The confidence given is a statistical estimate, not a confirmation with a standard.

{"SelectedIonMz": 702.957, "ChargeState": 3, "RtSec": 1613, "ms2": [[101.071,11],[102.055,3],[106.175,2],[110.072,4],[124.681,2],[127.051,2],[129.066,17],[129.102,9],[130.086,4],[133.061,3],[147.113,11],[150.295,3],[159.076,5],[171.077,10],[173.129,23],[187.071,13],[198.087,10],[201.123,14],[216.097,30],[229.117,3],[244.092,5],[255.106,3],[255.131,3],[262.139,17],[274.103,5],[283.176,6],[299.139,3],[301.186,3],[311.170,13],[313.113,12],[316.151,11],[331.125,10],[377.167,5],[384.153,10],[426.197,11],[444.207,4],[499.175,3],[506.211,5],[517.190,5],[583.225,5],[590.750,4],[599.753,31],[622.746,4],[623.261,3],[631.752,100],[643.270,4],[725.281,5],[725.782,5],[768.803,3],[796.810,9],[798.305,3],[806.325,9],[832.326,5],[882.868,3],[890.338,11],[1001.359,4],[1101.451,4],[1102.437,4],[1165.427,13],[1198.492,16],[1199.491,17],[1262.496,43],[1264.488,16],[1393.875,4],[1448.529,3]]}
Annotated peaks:
m/z 147.11: y1+ +K
m/z 262.14: y2+ +D
m/z 377.17: y3+ +D
m/z 506.21: y4+ +E
m/z 643.27: y5+ +H
m/z 806.33: y6+ +Y
m/z 583.23: y9++ +PM[Oxidation]D
m/z 1262.50: y10+ +P
m/z 631.75: y10++
m/z 796.81: y14++
m/z 832.33: y15++ +A
m/z 129.07: b2+ +GA
m/z 216.10: b3+ +S
m/z 444.21: b5+ +LD
m/z 129.10: y1-H2O+
m/z 130.09: y1-NH3+
m/z 1101.45: y9-CH4SO+
m/z 1198.49: y10-CH4SO+
m/z 599.75: y10-CH4SO++
m/z 622.75: y10-H2O++
m/z 198.09: b3-H2O+
m/z 311.17: b4-H2O+
m/z 426.20: b5-H2O+
m/z 101.07: a2+
m/z 159.08: internal AS
m/z 173.13: internal SL-CO
m/z 187.07: internal DA
m/z 201.12: internal SL
m/z 229.12: internal LD
m/z 244.09: internal DAG
m/z 274.10: internal SGE
m/z 316.15: internal SLD
m/z 331.13: internal DAGS
m/z 102.06: imm(E)
m/z 110.07: imm(H)
m/z 1199.49: y10-CH4SO+ iso1
Leading candidate: GASLDAGSGEPPM[Oxidation]DYHEDDK
P(correct): 0.99
Other possibilities: none close
PTMs: oxidation on M13
Molecular formula: C86H127N23O37S
Calculated mass: 2105.8484 Da
From protein: Anoctamin-1 (ANO1, Q5XXA6)
Residues: 105-124
Residues the ladder does not order: G1-A2, L4-D5, G7-E10, P12-D14

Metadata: Sample source (organism): Homo sapiens. Enzyme used for proteolysis: trypsin. Acquired with HCD fragmentation.